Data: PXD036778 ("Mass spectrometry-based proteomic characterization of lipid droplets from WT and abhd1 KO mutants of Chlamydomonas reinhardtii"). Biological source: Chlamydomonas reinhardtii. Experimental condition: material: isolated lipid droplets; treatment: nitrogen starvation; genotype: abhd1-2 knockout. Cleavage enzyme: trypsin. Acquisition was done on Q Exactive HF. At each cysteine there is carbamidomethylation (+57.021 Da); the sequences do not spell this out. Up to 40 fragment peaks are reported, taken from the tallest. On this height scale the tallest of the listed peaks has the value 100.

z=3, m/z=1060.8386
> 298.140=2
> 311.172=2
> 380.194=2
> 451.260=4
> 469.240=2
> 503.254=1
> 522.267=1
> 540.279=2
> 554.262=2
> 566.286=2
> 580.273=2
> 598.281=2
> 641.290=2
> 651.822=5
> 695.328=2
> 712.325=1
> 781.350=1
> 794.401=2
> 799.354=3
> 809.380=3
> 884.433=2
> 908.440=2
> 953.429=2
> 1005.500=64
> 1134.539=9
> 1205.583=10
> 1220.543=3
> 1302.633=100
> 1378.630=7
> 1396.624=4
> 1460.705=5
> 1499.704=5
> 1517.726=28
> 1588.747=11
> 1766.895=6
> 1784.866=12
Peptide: SAPAAAAGDSPGPSTSAPVAGGTPAEPVNEDYLR
Match probability: 0.99
Chemical formula: C135H210N38O51 | Precursor error: -2.1 ppm | Explained intensity: 97% | Bond coverage: 18 of 33 | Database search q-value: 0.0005 | Protein's organism: Chlamydomonas reinhardtii
Peak labels:
451.26 → y3
566.29 → y4
695.33 → y5
809.38 → y6
908.44 → y7
1005.50 → y8
503.25 → y8 2+
1134.54 → y9
1205.58 → y10
1302.63 → y11
651.82 → y11 2+
1460.71 → y13
1517.73 → y14
1588.75 → y15
1784.87 → y17
469.24 → b6
540.28 → b7
712.33 → b9
799.35 → b10
953.43 → b12
1396.62 → b17
1499.70 → y14-H2O
1766.90 → y17-H2O
884.43 → y17-NH3 2+
380.19 → b5-H2O
522.27 → b7-H2O
781.35 → b10-H2O
1220.54 → b15-H2O
1378.63 → b17-H2O
298.14 → int(PAE)
311.17 → int(PVN)